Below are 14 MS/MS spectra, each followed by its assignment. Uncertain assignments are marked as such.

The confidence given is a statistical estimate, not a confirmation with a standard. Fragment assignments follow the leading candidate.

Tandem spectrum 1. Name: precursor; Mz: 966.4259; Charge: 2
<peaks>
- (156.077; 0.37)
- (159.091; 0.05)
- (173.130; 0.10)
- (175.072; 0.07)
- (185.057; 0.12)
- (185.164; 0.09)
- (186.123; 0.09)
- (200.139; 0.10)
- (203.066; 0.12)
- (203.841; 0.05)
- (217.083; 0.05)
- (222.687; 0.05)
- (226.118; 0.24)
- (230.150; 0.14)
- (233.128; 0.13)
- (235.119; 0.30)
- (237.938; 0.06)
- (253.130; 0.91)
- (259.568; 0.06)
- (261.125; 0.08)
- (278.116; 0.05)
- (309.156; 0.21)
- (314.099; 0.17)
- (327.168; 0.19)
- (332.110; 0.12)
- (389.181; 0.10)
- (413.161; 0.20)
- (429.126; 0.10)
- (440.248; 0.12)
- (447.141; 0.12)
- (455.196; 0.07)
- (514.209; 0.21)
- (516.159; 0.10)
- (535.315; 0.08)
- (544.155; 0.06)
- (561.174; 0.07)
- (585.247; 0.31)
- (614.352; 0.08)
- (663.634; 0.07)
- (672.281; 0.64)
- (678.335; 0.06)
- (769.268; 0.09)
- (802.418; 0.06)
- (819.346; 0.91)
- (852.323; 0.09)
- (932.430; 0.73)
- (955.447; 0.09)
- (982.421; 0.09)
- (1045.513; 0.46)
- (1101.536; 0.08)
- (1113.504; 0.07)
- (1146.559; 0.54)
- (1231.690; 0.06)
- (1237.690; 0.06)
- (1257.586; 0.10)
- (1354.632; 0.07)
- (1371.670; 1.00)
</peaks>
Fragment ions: y12 = 1371.670, y7 = 819.346, y2 = 253.130, y8 = 932.430, y6 = 672.281, y10 = 1146.559, y9 = 1045.513, y1 = 156.077, y5 = 585.247, y2-18 = 235.119, internal-PQ = 226.118, internal-PQT-18 = 309.156, y4 = 514.209, y3 = 413.161, internal-PQT = 327.168, b3-18 = 314.099, internal-PQTL = 440.248, b2 = 203.066, b3 = 332.110, b4 = 447.141, b2-18 = 185.057, b4-18 = 429.126, y11-17 = 1257.586, b9-18 = 982.421, b7-17 = 769.268, y12-17 = 1354.632, b5 = 561.174, a2 = 175.072, b10 = 1113.504, b5-17 = 544.155, internal-SE = 217.083
Candidates:
  DSEDNPQTLLFSATC(cam)PH - 0.99
Mods: carbamidomethylation on C15 | Formula: C81H122N22O31S | Bond coverage: 14 of 16 | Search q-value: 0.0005 | Protein's organism: Mus musculus | Measured neutral mass: 1930.837 Da

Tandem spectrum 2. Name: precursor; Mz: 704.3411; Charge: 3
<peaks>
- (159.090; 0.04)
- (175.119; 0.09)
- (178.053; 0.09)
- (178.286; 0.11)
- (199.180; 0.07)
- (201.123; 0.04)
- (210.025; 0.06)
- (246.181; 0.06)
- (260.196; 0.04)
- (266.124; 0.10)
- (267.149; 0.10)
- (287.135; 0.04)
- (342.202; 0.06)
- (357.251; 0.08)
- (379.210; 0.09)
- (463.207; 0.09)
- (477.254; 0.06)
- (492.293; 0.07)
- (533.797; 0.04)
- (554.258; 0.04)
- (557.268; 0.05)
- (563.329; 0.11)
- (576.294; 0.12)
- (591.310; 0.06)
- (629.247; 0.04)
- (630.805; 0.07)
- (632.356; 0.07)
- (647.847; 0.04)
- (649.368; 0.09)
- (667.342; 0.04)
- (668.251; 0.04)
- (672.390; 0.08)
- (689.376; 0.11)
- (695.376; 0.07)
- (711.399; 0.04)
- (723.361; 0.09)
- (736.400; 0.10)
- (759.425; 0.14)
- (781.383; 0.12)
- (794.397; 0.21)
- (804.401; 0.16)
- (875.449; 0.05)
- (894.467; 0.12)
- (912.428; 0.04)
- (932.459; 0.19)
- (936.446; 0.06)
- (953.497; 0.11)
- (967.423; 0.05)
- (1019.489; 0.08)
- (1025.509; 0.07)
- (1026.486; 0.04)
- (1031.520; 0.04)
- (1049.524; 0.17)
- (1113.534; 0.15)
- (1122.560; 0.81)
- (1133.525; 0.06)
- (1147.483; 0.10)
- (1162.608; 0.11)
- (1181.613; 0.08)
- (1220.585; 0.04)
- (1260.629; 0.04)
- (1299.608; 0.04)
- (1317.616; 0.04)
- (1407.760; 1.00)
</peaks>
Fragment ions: b7 = 794.397, y8 = 932.459, y6 = 804.401, y4 = 576.294, b5 = 563.329, y5 = 689.376, b2 = 266.124, y3 = 463.207, b3 = 379.210, y1 = 175.119, b6 = 723.361, y9 = 1019.489, b4 = 492.293, internal-DLL = 342.202, y10 = 1133.525, y12 = 1317.616, y12-18 = 1299.608
Candidates:
  (cam)-AHILAC(cam)APSNSGADLLC(cam)QR - 0.60
  AH(cam)ILAC(cam)APSNSGADLLC(cam)QR - 0.10
  other - 0.30
The peaks do not settle the modification site.
Measured neutral mass: 2110.001 Da

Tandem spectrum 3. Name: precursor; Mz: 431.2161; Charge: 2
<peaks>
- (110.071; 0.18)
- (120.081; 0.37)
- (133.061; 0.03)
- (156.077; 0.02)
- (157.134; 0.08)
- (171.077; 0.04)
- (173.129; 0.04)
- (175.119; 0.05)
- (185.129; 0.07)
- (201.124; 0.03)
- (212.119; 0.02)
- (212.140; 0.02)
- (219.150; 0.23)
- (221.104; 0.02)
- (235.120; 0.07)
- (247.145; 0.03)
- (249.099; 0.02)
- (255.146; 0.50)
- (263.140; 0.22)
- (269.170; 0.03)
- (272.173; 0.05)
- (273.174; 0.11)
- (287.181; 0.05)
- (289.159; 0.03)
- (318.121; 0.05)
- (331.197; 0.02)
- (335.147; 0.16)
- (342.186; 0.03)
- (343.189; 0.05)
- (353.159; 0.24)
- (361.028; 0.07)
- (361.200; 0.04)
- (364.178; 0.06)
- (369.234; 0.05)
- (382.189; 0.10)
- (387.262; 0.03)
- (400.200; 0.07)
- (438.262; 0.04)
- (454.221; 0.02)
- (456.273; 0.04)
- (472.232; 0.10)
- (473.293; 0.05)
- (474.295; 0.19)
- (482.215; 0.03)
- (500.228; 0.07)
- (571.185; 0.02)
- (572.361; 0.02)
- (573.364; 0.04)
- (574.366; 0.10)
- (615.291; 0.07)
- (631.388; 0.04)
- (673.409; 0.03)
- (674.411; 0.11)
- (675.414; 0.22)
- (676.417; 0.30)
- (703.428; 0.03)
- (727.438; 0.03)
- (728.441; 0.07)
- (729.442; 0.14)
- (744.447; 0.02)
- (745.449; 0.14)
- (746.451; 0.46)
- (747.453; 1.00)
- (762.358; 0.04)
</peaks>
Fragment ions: imm F = 120.081, a2 = 219.150, y2 = 263.140, imm H = 110.071, y3-18 = 382.189, y3 = 400.200, y5 = 615.291, y6 = 762.358, b2 = 247.145
Candidates:
  VFSQHPF - 0.35
  other - 0.65
Measured neutral mass: 860.418 Da

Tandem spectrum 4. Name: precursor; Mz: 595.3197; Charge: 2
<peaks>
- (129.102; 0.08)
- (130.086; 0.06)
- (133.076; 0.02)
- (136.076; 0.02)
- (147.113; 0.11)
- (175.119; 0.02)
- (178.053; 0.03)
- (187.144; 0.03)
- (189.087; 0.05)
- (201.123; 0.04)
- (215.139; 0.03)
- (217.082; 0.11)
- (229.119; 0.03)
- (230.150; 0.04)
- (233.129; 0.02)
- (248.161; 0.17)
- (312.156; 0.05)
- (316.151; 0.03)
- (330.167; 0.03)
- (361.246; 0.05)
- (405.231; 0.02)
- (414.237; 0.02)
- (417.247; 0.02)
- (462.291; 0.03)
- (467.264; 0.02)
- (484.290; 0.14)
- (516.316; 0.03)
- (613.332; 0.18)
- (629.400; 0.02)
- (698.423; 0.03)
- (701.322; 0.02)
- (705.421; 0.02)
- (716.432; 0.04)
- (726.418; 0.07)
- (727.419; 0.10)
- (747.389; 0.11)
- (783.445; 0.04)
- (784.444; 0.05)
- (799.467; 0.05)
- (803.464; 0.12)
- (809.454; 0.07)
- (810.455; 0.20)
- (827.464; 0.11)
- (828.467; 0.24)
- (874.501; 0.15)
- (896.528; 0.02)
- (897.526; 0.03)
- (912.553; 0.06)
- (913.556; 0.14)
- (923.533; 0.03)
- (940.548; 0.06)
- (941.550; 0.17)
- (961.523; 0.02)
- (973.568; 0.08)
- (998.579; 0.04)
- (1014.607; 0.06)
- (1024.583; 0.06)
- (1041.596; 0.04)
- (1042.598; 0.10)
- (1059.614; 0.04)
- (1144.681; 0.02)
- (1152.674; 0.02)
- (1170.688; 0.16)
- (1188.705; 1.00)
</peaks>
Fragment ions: y8 = 874.501, y7 = 803.464, b2 = 217.082, y9 = 973.568, a2 = 189.087, y6 = 716.432, b3 = 316.151, y6-18 = 698.423, y4 = 516.316, y1 = 175.119, y5 = 629.400, y3 = 417.247
Candidates:
  SEVASSLVLER - 0.90
Mods: none | Formula: C50H88N14O19 | Bond coverage: 8 of 10 | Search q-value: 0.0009 | Protein's organism: Mus musculus | Measured neutral mass: 1188.625 Da

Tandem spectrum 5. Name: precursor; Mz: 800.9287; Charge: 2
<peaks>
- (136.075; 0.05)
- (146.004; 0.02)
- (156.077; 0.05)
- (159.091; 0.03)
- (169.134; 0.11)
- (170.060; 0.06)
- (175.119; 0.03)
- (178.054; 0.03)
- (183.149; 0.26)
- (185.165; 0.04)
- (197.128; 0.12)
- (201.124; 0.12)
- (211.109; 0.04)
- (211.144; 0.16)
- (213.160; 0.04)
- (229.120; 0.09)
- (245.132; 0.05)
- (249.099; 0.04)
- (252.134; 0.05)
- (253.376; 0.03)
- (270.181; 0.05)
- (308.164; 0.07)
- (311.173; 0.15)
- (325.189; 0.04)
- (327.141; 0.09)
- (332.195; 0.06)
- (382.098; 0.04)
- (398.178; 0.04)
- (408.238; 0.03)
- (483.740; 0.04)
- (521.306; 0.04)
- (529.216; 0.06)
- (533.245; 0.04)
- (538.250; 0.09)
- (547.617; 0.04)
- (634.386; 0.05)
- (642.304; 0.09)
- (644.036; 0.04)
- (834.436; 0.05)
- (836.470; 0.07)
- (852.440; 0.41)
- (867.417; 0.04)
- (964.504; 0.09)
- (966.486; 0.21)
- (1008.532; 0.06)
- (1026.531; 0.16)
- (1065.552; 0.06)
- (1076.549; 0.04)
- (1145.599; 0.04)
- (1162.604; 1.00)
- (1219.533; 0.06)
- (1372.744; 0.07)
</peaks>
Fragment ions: y11 = 1162.604, y8 = 852.440, internal-PL-28 = 183.149, y9 = 966.486, internal-PL = 211.144, internal-PVN = 311.173, a2 = 201.124, internal-VP = 197.128, internal-VP-28 = 169.134, y6 = 642.304, b2 = 229.120, y3 = 327.141, b3-18 = 308.164, y13 = 1372.744, y10 = 1065.552, y5 = 529.216, internal-LM = 245.132, y4 = 398.178, b2-18 = 211.109, internal-PLPVN = 521.306, internal-NPI = 325.189, y9^2 = 483.740
Candidates:
  EVPLPVNPILMAHGN - 0.99
Mods: none | Formula: C72H117N19O20S | Bond coverage: 9 of 14 | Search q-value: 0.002 | Protein's organism: Mus musculus | Measured neutral mass: 1599.843 Da

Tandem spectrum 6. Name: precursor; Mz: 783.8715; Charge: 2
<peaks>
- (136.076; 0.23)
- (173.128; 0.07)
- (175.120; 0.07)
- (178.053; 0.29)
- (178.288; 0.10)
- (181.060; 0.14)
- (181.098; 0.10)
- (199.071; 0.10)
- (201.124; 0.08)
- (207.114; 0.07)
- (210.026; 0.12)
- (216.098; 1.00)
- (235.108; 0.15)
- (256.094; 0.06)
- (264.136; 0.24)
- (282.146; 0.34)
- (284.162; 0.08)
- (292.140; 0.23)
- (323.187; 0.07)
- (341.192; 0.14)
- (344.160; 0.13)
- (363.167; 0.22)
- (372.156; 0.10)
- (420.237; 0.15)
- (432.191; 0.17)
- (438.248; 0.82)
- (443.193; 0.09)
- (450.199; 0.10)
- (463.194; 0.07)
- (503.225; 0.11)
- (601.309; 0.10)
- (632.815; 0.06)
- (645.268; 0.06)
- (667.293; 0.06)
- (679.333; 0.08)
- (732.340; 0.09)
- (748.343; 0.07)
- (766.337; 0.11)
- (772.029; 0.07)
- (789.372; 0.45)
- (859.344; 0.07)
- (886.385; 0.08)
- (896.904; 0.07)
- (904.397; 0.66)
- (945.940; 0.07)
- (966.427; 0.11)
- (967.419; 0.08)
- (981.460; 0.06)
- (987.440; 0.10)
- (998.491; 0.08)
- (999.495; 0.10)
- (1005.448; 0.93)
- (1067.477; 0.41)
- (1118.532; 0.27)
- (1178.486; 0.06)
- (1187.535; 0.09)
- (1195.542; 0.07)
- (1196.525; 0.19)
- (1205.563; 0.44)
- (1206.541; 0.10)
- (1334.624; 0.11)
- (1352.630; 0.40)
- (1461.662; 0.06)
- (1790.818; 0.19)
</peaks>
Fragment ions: b2 = 216.098, y3 = 438.248, y6 = 789.372, imm Y = 136.076, b3 = 363.167, b4-18 = 432.191, y3-18 = 420.237, y2 = 341.192, y11-17 = 1334.624, b9 = 966.427, b2-17 = 199.071, b4 = 450.199, y4 = 601.309, y8-17 = 987.440, y5 = 732.340, y10-17 = 1187.535, y7-17 = 886.385
Candidates:
  SQFSLTNGMYPH(cam)K - 0.75
  other - 0.25
Measured neutral mass: 1565.728 Da

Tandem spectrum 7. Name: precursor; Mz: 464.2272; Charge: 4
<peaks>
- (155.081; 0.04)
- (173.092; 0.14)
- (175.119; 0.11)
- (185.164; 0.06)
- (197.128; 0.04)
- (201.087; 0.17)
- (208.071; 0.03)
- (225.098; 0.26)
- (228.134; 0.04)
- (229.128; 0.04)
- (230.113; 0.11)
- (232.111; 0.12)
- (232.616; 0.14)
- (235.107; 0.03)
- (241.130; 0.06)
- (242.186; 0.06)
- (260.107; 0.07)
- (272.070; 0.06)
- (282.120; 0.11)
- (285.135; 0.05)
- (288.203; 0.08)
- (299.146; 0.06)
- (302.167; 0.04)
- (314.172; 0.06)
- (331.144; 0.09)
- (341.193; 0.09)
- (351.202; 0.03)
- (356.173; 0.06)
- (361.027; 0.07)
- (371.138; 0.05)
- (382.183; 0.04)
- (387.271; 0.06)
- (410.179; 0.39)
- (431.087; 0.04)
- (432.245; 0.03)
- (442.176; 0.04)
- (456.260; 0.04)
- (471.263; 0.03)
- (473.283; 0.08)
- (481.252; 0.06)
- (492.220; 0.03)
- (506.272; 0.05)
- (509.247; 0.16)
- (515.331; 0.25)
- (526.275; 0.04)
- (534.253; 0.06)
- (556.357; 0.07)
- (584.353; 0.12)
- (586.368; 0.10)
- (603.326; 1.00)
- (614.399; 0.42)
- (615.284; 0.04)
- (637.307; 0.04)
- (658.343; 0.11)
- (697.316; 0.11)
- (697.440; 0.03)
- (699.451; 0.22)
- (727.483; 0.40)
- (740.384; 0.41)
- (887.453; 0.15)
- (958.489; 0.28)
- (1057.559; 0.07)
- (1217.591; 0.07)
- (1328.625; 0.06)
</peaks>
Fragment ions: y5 = 603.326, y6 = 740.384, b4 = 410.179, y8 = 958.489, b2 = 225.098, b5 = 509.247, y7 = 887.453, internal-C(cam)V-28 = 232.111, b3 = 282.120, internal-C(cam)VA = 331.144, internal-PSR = 341.193, internal-C(cam)V = 260.107, y9 = 1057.559, y10 = 1217.591, internal-AFH = 356.173, a5 = 481.252, y11-17 = 1328.625, internal-FH = 285.135, y4 = 506.272, b6 = 637.307, a4 = 382.183, internal-QV = 228.134, y5^2 = 302.167, b5-17 = 492.220
Candidates:
  SHGQVQC(cam)VAFHPSRPF - 0.99
Mods: carbamidomethylation on C7 | Formula: C82H120N26O22S | Bond coverage: 11 of 15 | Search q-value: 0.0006 | Protein's organism: Mus musculus | Measured neutral mass: 1852.880 Da

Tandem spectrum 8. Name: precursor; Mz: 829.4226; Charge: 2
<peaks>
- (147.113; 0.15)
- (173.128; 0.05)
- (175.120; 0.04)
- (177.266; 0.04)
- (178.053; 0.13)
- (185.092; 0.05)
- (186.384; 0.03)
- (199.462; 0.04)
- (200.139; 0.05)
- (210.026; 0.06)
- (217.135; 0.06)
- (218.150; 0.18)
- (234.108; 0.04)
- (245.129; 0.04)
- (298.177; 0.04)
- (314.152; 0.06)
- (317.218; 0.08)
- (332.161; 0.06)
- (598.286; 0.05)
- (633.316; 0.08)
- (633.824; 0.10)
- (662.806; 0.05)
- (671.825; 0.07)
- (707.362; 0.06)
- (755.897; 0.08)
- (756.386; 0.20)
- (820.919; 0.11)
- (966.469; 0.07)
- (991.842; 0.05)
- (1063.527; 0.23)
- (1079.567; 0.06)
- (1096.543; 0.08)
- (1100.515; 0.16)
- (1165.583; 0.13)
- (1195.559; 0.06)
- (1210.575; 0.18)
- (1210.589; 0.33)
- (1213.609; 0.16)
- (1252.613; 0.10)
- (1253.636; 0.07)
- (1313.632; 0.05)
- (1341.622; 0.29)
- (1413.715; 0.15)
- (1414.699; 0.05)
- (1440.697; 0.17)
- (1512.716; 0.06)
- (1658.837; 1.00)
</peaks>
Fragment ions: b10 = 1210.589, b11 = 1341.622, y2 = 218.150, b12 = 1440.697, y10 = 1213.609, y9 = 1100.515, y1 = 147.113, y12 = 1413.715, y3 = 317.218, y13^2 = 755.897, b9 = 1096.543, b3 = 332.161, y12^2 = 707.362, a2 = 217.135, b3-18 = 314.152, internal-PS = 185.092, y2-18 = 200.139, b11-17^2 = 662.806, a11 = 1313.632, b2 = 245.129, internal-PSL = 298.177
Candidates:
  FPSLLTH(cam)NENMVAK - 0.55
  FPSLLTHNE(cam)NMVAK - 0.15
  other - 0.30
The peaks do not settle the modification site.
Measured neutral mass: 1656.831 Da

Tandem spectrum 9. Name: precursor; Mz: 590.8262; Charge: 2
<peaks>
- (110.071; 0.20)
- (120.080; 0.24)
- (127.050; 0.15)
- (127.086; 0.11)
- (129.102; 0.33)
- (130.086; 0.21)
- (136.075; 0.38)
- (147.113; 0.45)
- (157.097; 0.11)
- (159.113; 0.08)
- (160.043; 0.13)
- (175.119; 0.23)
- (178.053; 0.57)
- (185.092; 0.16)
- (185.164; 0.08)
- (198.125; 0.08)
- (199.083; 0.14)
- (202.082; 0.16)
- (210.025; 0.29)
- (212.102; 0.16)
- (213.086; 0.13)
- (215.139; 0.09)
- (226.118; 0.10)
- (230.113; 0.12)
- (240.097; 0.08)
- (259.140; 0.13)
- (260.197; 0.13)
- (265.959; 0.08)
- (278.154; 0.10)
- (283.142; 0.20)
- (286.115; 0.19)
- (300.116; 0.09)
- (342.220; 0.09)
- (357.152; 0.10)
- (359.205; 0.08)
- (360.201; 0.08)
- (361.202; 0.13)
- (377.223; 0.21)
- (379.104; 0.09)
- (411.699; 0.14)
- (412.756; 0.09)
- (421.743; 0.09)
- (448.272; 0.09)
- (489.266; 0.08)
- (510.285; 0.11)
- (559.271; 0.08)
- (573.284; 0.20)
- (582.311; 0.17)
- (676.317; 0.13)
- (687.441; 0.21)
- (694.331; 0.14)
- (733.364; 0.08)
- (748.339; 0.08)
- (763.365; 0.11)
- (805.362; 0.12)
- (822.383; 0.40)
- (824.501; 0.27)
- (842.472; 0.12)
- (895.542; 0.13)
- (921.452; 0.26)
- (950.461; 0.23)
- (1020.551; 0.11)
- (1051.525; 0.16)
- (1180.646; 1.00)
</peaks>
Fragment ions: p = 1180.646, y1 = 147.113, b7 = 822.383, y1-18 = 129.102, y7 = 824.501, b8 = 921.452, y1-17 = 130.086, y6 = 687.441, imm H = 110.071, b2 = 286.115, p-17^2 = 582.311, b7^2 = 411.699, b6 = 694.331, y8 = 895.542, y2 = 260.197, b6-18 = 676.317, b7-17 = 805.362, b3 = 357.152, y8^2 = 448.272, y7^2 = 412.756
Candidates:
  (cam)-NNAHSIQVLK - 0.70
  other - 0.30
Measured neutral mass: 1179.638 Da

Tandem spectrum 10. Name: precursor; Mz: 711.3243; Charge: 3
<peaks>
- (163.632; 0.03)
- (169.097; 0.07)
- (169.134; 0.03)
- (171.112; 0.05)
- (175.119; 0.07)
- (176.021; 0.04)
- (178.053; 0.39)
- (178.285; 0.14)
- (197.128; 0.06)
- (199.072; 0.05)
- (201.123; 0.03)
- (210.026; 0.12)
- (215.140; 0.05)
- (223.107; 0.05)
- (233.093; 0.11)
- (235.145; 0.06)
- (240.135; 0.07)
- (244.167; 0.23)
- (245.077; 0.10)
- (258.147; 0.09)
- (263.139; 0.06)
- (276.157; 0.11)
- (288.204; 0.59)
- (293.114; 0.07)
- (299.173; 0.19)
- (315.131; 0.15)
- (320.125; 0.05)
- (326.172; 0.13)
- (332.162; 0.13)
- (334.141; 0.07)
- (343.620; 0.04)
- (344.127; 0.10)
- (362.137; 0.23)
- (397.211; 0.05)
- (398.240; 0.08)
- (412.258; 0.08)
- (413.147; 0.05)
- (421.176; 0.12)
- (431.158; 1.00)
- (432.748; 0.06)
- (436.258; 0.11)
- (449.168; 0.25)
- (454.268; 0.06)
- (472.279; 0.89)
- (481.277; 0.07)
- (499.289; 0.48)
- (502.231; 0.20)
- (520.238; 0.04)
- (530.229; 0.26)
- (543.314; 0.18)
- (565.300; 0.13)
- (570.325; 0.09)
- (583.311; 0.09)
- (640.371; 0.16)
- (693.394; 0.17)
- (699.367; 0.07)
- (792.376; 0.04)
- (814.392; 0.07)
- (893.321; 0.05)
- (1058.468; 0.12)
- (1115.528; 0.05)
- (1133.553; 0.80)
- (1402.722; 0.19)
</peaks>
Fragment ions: y5 = 499.289, y2 = 244.167, b3 = 299.173, y10 = 1058.468, y6 = 570.325, b4 = 398.240, y7 = 699.367, y8 = 814.392, y5-18 = 481.277, b2 = 171.112
Candidates:
  VAQVLSC(cam)EGEDEDEAPGTPK via the M+1 peak - 0.90
Mods: carbamidomethylation on C7 | Formula: C87H139N23O37S | Bond coverage: 9 of 19 | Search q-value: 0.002 | Protein's organism: Mus musculus | Measured neutral mass: 2130.951 Da (M+1 peak)

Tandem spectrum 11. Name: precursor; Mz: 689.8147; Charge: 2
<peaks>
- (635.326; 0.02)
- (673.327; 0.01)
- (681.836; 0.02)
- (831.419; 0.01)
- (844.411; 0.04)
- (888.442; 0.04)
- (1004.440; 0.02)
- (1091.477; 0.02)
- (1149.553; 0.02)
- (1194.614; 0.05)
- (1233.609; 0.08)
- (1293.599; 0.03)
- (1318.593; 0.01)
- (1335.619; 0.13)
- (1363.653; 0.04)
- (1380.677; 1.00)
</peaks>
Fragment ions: y8 = 844.411, y10 = 1091.477, y9 = 1004.440
Candidates:
  SSLSC(cam)GGGC(cam)LQPR - 0.85
  other - 0.15
Mods: carbamidomethylation on C5 and carbamidomethylation on C9 | Formula: C53H91N19O20S2 | Bond coverage: 3 of 12 | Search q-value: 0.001 | Measured neutral mass: 1377.615 Da

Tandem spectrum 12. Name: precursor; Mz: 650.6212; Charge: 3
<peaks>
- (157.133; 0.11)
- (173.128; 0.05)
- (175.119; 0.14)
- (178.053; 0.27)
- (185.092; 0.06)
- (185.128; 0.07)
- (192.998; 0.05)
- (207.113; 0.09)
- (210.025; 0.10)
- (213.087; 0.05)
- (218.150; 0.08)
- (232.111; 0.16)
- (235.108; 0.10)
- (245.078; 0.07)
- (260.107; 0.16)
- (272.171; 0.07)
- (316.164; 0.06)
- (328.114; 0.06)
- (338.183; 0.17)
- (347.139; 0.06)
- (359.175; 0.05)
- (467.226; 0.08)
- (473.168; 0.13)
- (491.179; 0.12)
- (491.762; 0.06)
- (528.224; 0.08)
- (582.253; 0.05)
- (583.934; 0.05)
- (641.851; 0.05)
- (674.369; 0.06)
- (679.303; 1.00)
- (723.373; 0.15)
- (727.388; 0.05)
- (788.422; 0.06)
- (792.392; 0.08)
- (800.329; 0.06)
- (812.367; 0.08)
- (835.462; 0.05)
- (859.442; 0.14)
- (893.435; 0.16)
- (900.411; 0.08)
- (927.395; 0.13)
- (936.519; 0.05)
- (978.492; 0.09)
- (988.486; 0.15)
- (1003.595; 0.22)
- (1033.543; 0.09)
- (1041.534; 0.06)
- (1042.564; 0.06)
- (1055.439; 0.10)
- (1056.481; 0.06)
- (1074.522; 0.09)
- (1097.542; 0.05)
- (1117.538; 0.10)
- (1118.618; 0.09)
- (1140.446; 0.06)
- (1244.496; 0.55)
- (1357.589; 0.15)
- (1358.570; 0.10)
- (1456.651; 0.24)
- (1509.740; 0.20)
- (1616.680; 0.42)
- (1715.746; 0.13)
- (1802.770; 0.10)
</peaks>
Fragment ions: y10 = 1244.496, y13 = 1616.680, y12 = 1456.651, y11 = 1357.589, y14 = 1715.746, b2 = 235.108, y15 = 1802.770, a2 = 207.113, y2 = 218.150, b3-18 = 316.164, y13-17^2 = 800.329, internal-SVC(cam) = 347.139, internal-VC(cam)V = 359.175
Candidates:
  FSVC(cam)VLGDQQH(cam)C(cam)DEAK - 0.25
  FSVC(cam)VLGDQQHC(cam)DE(cam)AK - 0.05
  other - 0.70
The peaks do not settle the modification site.
Measured neutral mass: 1948.842 Da

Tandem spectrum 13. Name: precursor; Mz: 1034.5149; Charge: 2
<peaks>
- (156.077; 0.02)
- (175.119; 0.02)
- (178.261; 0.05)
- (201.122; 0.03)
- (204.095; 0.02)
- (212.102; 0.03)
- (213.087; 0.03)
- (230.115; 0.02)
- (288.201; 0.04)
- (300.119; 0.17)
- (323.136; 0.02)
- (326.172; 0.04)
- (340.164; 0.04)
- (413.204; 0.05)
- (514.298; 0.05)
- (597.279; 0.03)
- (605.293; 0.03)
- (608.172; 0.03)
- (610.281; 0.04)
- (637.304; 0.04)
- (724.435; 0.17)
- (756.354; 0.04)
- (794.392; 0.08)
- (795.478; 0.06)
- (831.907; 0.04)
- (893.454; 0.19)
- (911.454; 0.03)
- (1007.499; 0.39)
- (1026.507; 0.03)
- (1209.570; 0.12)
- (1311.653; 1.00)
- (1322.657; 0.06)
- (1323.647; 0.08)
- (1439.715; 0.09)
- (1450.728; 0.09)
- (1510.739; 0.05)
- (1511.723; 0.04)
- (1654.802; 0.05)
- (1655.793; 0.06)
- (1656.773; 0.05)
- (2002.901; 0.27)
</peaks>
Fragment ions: y12 = 1311.653, b3 = 300.119, y6 = 724.435, y13 = 1439.715, y16 M+1 = 1655.793, y7 = 795.478, y16 = 1654.802, b4 = 413.204, y14 = 1510.739, y4 = 514.298, b7-18 = 610.281, y2 = 288.201, internal-PDI = 326.172, b8 = 756.354, internal-PD = 213.087, y1 = 175.119
Candidates:
  SPDIGSAQPGC(cam)MAAPLPELR via the M+1 peak - 0.90
Mods: carbamidomethylation on C11 | Formula: C87H143N25O29S2 | Bond coverage: 10 of 19 | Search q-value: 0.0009 | Protein's organism: Mus musculus | Measured neutral mass: 2067.015 Da (M+1 peak)

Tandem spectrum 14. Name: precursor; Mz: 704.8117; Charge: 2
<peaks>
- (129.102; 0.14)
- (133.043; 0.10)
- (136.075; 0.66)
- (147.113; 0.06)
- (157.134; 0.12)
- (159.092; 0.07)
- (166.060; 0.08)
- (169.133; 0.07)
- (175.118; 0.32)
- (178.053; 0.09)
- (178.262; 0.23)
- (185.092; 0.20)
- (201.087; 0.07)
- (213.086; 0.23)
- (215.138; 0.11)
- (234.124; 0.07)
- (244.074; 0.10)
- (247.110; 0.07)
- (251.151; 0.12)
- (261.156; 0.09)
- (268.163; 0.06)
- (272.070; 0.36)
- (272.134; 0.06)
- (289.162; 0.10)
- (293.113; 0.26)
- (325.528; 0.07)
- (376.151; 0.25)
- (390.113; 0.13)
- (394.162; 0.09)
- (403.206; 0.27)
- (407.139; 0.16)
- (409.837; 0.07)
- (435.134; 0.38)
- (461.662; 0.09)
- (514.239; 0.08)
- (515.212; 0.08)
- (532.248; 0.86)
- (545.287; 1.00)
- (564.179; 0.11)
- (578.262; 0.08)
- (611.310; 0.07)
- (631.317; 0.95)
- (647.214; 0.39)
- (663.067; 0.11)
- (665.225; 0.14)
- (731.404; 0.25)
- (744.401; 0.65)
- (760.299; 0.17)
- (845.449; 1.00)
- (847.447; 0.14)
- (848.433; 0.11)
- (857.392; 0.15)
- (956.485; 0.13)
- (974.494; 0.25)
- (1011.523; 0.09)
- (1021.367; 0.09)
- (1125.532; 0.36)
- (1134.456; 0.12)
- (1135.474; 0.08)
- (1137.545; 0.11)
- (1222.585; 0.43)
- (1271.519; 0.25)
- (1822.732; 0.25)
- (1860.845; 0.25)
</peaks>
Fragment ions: y7 = 845.449, y5 = 631.317, y4 = 532.248, imm Y = 136.075, y6 = 744.401, b5-18 = 647.214, b3 = 435.134, b2 = 272.070, y1 = 175.118, y3 = 403.206, internal-YE = 293.113, y8 = 974.494, internal-YET-18 = 376.151, b6-18 = 760.299, a3 = 407.139, b5 = 665.225, y8-18 = 956.485, internal-TL = 215.138, y9 = 1137.545, b4 = 564.179, a2 = 244.074, y2 = 289.162, a1 = 133.043, internal-YET = 394.162, y4-18 = 514.239, y2-17 = 272.134
Candidates:
  C(cam)Q(-nh3)YETLVENNR - 0.90
Mods: carbamidomethylation on C1 and ammonia loss on Q2 | Formula: C58H89N17O22S | Bond coverage: 9 of 10 | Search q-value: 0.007 | Measured neutral mass: 1407.609 Da

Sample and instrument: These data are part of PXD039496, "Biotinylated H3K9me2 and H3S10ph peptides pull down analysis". Sampled organism(s): Mus musculus. Mouse spermatogonial stem cells were differentiated in vitro for 48 h by co-culture with testicular somatic cells, and lysates were used for pull-down with biotinylated histone H3 peptides. Unmodified H3, H3K9me2 and H3S10ph peptide baits (three replicates each) were compared to identify modification-specific binding proteins. Proteolysis: trypsin. The instrument used was Orbitrap Fusion Lumos. Fragments with a clear isotope pattern were recalculated as singly charged ions.